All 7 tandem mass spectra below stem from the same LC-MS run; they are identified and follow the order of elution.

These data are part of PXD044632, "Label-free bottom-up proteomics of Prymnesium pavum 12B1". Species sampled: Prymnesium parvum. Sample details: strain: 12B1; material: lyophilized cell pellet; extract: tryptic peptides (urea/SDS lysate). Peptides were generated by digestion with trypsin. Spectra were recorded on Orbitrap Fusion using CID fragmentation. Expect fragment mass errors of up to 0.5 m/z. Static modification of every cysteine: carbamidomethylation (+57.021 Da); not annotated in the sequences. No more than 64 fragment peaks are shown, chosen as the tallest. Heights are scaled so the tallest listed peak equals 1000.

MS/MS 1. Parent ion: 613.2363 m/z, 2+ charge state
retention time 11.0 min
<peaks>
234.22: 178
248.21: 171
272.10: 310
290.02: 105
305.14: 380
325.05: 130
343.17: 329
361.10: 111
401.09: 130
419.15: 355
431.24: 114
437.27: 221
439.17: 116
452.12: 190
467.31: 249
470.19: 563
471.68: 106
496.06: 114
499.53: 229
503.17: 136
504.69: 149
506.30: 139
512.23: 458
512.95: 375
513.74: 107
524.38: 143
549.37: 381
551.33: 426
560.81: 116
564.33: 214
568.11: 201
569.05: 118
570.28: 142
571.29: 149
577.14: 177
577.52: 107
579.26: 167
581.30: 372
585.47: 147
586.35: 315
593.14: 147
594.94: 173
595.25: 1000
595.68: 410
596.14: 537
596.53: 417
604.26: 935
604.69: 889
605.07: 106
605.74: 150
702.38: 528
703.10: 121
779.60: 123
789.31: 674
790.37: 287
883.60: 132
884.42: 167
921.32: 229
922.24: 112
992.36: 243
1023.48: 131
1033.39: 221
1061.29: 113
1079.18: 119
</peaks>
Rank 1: DSSM(ox)SSYM(ox)ASK
Chance of being right: 0.99
Lower-ranked matches: nothing close
Explained intensity: 34%
Bond coverage: 7 of 10
Neutral mass: 1224.458 Da
Matched peaks: 234.22 (y2) | 305.14 (y3) | 452.12 (y4) | 702.38 (y6) | 789.31 (y7) | 1023.48 (y9) | 512.23 (y9 2+) | 290.02 (b3) | 437.27 (b4) | 921.32 (b8) | 992.36 (b9) | 272.10 (b3-H2O) | 419.15 (b4-H2O) | 593.14 (b6-H2O) | 1061.29 (b10-H2O) | 604.26 (prec-H2O 2+) | 790.37 (y7 M+1) | 922.24 (b8 M+1)

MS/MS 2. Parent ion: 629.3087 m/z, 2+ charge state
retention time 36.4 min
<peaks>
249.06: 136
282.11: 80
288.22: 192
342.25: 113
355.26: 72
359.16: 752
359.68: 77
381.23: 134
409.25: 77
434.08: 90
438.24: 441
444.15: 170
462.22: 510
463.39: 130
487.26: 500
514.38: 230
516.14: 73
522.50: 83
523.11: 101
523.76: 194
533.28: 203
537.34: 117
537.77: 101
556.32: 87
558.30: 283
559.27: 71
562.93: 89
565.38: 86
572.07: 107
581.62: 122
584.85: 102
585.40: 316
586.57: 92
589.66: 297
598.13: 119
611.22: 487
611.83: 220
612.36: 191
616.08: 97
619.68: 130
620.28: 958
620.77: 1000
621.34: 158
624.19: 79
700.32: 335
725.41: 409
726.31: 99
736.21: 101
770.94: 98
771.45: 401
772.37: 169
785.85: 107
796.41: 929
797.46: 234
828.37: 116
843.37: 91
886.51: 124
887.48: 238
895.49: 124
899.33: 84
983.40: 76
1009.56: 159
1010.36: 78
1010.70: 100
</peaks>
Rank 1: M(ox)TNVATSVYQK
Chance of being right: 0.90
Lower-ranked matches: nothing close
Explained intensity: 35%
Bond coverage: 7 of 10
Neutral mass: 1256.603 Da
Matched peaks: 438.24 (y3) | 537.34 (y4) | 725.41 (y6) | 796.41 (y7) | 895.49 (y8) | 1009.56 (y9) | 249.06 (b2) | 462.22 (b4) | 533.28 (b5) | 983.40 (b9) | 444.15 (b4-H2O) | 516.14 (b5-NH3) | 620.28 (prec-H2O 2+) | 463.39 (b4 M+1) | 726.31 (y6 M+1) | 797.46 (y7 M+1) | 1010.36 (y9 M+1)

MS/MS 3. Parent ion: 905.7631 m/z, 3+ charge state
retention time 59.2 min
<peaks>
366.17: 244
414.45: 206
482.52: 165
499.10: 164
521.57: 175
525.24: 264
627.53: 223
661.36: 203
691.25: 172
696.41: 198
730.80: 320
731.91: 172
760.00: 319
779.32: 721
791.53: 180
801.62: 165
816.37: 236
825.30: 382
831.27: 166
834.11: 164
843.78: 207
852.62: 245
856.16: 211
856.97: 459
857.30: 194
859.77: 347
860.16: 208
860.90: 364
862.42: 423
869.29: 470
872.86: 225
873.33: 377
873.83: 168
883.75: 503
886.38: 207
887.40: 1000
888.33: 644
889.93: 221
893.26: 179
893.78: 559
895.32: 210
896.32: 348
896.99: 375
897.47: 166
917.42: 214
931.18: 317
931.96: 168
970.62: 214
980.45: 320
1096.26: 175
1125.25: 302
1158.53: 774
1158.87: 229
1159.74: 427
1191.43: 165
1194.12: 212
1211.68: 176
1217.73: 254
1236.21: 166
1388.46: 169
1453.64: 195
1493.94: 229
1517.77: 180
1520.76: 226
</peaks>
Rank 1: KAEPVPEAAPPAPPPEQDPDSQYER
Chance of being right: 0.90
Lower-ranked matches: nothing close
Explained intensity: 16%
Bond coverage: 6 of 24
Neutral mass: 2714.267 Da
Matched peaks: 730.80 (y12 2+) | 779.32 (y13 2+) | 1096.26 (y20 2+) | 1194.12 (y22 2+) | 525.24 (b5) | 893.26 (b9) | 1158.53 (b12) | 1125.25 (b22 2+)

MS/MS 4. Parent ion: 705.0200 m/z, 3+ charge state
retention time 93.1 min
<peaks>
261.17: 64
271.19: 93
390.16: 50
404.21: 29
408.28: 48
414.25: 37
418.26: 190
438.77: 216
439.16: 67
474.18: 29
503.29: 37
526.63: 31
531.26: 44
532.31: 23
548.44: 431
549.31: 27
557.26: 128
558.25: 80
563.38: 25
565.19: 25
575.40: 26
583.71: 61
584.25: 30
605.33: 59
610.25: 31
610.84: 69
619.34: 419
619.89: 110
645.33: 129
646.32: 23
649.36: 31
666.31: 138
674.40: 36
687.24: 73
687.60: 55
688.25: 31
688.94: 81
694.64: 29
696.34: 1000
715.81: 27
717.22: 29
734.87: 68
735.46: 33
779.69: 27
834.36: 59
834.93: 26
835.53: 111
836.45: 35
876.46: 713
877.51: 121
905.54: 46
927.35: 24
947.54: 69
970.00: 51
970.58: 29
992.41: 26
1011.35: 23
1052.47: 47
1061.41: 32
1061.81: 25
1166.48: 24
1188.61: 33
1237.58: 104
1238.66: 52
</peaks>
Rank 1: SSNDKIPYFNAPIYLENK
Chance of being right: 0.99
Lower-ranked matches: nothing close
Explained intensity: 42%
Bond coverage: 10 of 17
Neutral mass: 2112.038 Da
Matched peaks: 390.16 (y3) | 503.29 (y4) | 666.31 (y5) | 876.46 (y7) | 438.77 (y7 2+) | 947.54 (y8) | 531.26 (y9 2+) | 734.87 (y12 2+) | 970.00 (y16 2+) | 404.21 (b4) | 645.33 (b6) | 905.54 (b8) | 1052.47 (b9) | 1166.48 (b10) | 1237.58 (b11) | 619.34 (b11 2+) | 649.36 (y5-NH3) | 271.19 (b3-H2O) | 646.32 (b6 M+1) | 877.51 (y7 M+1) | 1238.66 (b11 M+1)

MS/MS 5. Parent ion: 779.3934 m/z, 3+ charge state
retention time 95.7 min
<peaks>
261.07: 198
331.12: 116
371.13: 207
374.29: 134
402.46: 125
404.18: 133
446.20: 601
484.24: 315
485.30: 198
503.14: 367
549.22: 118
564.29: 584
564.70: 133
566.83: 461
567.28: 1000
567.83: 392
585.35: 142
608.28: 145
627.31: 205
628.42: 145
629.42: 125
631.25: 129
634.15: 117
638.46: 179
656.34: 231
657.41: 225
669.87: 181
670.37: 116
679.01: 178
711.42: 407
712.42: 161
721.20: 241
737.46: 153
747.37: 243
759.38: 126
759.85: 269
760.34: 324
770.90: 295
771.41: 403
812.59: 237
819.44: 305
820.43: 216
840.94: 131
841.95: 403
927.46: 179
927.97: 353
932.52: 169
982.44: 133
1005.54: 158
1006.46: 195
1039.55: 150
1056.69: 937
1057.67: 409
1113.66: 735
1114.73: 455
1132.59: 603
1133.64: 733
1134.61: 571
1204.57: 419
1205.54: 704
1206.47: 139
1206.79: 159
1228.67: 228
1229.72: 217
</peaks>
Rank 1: LADAITAYGEAQPGLEQYAINK
Chance of being right: 0.99
Lower-ranked matches: nothing close
Explained intensity: 22%
Bond coverage: 11 of 21
Neutral mass: 2335.158 Da
Matched peaks: 261.07 (y2) | 374.29 (y3) | 608.28 (y5) | 1132.59 (y10) | 566.83 (y10 2+) | 631.25 (y11 2+) | 759.85 (y14 2+) | 840.94 (y15 2+) | 927.46 (y17 2+) | 371.13 (b4) | 484.24 (b5) | 585.35 (b6) | 656.34 (b7) | 819.44 (b8) | 1005.54 (b10) | 1204.57 (b12) | 982.44 (b19 2+)

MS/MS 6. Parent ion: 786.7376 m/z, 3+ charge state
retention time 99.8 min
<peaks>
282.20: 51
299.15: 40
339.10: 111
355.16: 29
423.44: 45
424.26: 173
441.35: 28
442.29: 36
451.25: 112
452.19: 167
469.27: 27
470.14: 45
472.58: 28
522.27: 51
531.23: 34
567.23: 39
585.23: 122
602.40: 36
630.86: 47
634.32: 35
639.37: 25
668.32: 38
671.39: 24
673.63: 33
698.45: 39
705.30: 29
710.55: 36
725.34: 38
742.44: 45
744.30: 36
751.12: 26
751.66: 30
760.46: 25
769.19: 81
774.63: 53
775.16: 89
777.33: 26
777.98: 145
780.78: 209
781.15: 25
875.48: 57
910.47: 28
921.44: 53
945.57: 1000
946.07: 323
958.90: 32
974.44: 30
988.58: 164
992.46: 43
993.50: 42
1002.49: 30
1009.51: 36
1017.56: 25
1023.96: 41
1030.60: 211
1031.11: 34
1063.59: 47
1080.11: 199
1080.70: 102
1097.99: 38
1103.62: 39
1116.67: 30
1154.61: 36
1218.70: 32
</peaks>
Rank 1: QAVGIPVIASSGAGSAAHFDEVFK
Chance of being right: 0.90
Lower-ranked matches: nothing close
Explained intensity: 47%
Bond coverage: 7 of 23
Neutral mass: 2357.191 Da
Matched peaks: 522.27 (y4) | 921.44 (y7) | 992.46 (y8) | 945.57 (y19 2+) | 1030.60 (y21 2+) | 1080.11 (y22 2+) | 299.15 (b3) | 469.27 (b5) | 1080.70 (b12) | 339.10 (b4-NH3) | 451.25 (b5-H2O) | 452.19 (b5-NH3) | 760.46 (b8-H2O) | 780.78 (prec-H2O 3+)

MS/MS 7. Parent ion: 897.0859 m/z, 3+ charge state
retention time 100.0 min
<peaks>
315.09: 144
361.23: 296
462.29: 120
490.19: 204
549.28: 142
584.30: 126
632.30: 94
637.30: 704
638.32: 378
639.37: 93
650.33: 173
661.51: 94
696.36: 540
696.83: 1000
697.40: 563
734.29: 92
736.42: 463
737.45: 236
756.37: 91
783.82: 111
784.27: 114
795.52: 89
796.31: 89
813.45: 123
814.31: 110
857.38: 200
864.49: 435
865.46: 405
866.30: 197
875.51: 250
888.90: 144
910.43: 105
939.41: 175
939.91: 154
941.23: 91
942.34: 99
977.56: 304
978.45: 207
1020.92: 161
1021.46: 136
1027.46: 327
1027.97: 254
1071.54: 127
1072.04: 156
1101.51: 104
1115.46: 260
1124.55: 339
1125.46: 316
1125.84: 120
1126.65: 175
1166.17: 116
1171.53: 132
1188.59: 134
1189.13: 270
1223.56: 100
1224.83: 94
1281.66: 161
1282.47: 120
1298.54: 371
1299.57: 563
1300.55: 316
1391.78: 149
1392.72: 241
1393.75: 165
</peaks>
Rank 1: SQVFSTYQDNQPAVM(ox)IQVFEGER
Chance of being right: 0.99
Lower-ranked matches: nothing close
Explained intensity: 45%
Bond coverage: 14 of 22
Neutral mass: 2688.236 Da
Matched peaks: 361.23 (y3) | 490.19 (y4) | 637.30 (y5) | 736.42 (y6) | 864.49 (y7) | 977.56 (y8) | 1124.55 (y9) | 1223.56 (y10) | 1391.78 (y12) | 696.83 (y12 2+) | 315.09 (b3) | 462.29 (b4) | 549.28 (b5) | 650.33 (b6) | 813.45 (b7) | 1298.54 (b11) | 857.38 (b15 2+) | 1027.46 (b18 2+) | 632.30 (b6-H2O) | 638.32 (y5 M+1) | 737.45 (y6 M+1) | 978.45 (y8 M+1)